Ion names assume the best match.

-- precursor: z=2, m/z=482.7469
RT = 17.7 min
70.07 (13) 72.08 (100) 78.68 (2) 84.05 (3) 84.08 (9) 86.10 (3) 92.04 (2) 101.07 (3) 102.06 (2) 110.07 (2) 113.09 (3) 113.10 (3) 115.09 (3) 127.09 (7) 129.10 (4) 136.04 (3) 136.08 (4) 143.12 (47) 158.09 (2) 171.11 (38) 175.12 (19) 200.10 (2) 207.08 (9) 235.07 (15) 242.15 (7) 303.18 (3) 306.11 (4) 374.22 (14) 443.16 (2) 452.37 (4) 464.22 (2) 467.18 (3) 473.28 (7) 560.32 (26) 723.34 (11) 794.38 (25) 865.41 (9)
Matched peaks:
y1: 175.12
y2: 303.18
y3: 374.22
y4: 473.28
y5: 560.32
y6: 723.34
y7: 794.38
y8: 865.41
b2: 171.11
b3: 242.15
y1-NH3: 158.09
a2: 143.12
internal AQ: 200.10
internal AM(diox)-CO: 207.08
internal AM(diox): 235.07
internal AAM(diox): 306.11
imm. V: 72.08
imm. Q-NH3: 84.05
imm. Q: 101.07
Ranked matches:
* VAAM(diox)SVAQR, 0.90
Matched intensity: 83%
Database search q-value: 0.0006
Source protein: ATP-dependent RNA helicase DHX15 (DHX15, O43143)
Position in protein: 196-204
Precursor neutral mass: 963.479 Da

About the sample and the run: Organism: Homo sapiens. Recorded for this sample: strain: Flp-In T-REx HEK293; material: cell lysate; genotype: stable expression of EGFP-CALCOCO1; treatment: bait: EGFP-CALCOCO1; extract: GFP immunoprecipitate. Protease used: trypsin. MS/MS on Q Exactive, fragmentation by HCD.